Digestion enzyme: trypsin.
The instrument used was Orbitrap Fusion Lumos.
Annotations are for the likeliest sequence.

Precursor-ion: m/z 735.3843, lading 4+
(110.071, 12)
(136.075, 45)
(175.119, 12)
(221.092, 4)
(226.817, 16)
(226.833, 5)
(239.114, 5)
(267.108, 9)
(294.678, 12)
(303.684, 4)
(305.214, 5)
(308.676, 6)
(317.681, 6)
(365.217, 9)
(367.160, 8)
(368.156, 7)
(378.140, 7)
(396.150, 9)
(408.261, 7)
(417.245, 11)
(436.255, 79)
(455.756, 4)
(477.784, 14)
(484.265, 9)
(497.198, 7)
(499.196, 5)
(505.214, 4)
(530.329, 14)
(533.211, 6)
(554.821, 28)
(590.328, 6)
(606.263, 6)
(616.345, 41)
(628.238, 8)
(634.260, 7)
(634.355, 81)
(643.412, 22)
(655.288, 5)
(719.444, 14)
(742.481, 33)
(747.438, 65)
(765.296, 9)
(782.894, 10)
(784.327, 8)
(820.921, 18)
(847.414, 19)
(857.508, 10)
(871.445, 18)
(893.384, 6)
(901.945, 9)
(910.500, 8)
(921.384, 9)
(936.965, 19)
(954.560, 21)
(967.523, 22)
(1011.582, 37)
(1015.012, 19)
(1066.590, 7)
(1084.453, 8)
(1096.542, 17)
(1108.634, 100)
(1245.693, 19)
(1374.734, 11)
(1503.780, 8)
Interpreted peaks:
175.12,y1 +R
417.25,y3 +LE
530.33,y4 +L
643.41,y5 +L
742.48,y6 +V
857.51,y7 +D
954.56,y8 +P
477.78,y8²⁺
1011.58,y9 +G
1108.63,y10 +P
554.82,y10²⁺
1245.69,y11 +H
1374.73,y12 +E
1503.78,y13 +E
820.92,y14²⁺ +H
871.45,y15²⁺ +T
936.97,y16²⁺ +M
1015.01,y18²⁺ +GV
1096.54,y19²⁺ +Y
436.26,b1 +(tmtpro)-M
634.36,b3 +PT
747.44,b4 +I
910.50,b5 +Y
967.52,b6 +G
1066.59,b7 +V
782.89,b11²⁺
847.41,b12²⁺ +E
616.35,b3-H2O
408.26,a1
719.44,a4
221.09,int. YG
239.11,int. TH
267.11,int. HE
367.16,int. PGPD
368.16,int. THE
378.14,int. HEE-H2O
396.15,int. HEE
497.20,int. THEE
499.20,int. MTHE
533.21,int. HEEH
110.07,imm. H
136.08,imm. Y
305.21,intact tag
Top hit: (tmtpro)-MPTIYGVMTHEEHPGPDVLLLER [99%]
Elemental formula: C125[13C]7H209N31[15N]2O38S2 | Monoisotopic mass: 2937.5053 Da | Precursor mass error: +0.9 ppm | Cleavages seen: 20 of 22 | Observed mass: 2937.508 Da | Residues the ladder does not order: P2-T3, L21-E22